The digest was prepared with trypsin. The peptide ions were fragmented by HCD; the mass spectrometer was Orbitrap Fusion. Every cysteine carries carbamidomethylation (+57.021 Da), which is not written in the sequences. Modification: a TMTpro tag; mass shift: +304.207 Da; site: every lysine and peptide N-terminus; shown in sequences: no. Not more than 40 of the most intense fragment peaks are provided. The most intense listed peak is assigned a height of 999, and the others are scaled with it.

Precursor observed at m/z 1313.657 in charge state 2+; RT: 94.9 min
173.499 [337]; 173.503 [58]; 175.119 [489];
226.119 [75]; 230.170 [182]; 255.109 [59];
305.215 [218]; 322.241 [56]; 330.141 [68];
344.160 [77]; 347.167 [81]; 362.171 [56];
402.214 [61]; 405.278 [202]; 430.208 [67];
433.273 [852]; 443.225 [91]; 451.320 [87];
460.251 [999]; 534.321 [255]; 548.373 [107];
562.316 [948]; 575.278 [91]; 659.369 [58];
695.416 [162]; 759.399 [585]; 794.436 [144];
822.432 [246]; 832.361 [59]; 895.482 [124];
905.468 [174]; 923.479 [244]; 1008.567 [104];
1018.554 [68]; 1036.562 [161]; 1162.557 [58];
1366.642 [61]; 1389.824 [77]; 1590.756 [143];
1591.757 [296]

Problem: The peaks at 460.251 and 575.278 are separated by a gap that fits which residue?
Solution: The residue mass of aspartate (D) is 115.027, which matches the gap of 115.027.

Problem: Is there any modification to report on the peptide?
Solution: No, none.

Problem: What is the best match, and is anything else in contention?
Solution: QEPYTLPQGFTWDALDLGDR
Reliability: confident, 99%
Close rivals: none found

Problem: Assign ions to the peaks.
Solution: y1 at 175.119, y3 at 347.167, y4 at 460.251, y5 at 575.278, y7 at 759.399, y14 at 1590.756, b1 at 433.273, b2 at 562.316, b3 at 659.369, b4 at 822.432, b5 at 923.479, b6 at 1036.562, y3-NH3 at 330.141, y4-NH3 at 443.225, b5-H2O at 905.468, b6-H2O at 1018.554, a1 at 405.278, a2 at 534.321, a4 at 794.436, a5 at 895.482, a6 at 1008.567, int PQ at 226.119, int PYT-H2O at 344.160, int PYT at 362.171, int PQGF at 430.208, cleaved tag at 305.215

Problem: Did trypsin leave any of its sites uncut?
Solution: There are none.

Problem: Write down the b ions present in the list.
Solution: b1, b2, b3, b4, b5 and b6.